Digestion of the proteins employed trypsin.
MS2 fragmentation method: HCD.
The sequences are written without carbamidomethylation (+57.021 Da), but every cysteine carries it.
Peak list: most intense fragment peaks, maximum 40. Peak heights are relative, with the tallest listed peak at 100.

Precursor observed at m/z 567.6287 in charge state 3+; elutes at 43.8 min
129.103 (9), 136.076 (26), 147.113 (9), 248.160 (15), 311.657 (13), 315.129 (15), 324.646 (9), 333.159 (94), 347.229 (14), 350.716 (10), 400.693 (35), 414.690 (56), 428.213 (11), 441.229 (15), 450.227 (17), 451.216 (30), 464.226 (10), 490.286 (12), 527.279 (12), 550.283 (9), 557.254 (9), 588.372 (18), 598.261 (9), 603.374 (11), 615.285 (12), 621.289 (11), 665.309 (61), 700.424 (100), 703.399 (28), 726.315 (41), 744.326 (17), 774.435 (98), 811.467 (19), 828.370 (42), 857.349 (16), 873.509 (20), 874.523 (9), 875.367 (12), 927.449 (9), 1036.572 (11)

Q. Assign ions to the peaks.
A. y1 147.113, y2 248.160, y3 347.229, y5 588.372, y6 703.399, y7 774.435, y8 873.509, y9 1036.572, b4 451.216, b5 550.283, b6 665.309, b6++ 333.159, b7 828.370, b7++ 414.690, b8 927.449, b8++ 464.226, b10++ 557.254, b11++ 621.289, y1-H2O 129.103, b6-NH3++ 324.646, ADQ internal 315.129, ADQI internal 428.213, imm Y 136.076

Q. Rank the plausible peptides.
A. {"(carb)-GGRHVDYVADQIVTK": "99%"}
Likely co-fragmented peptide: ENDRTQMQPLETLK (3+), giving y4 490.286, y5 603.374, y6 700.424, b6 744.326, b7 875.367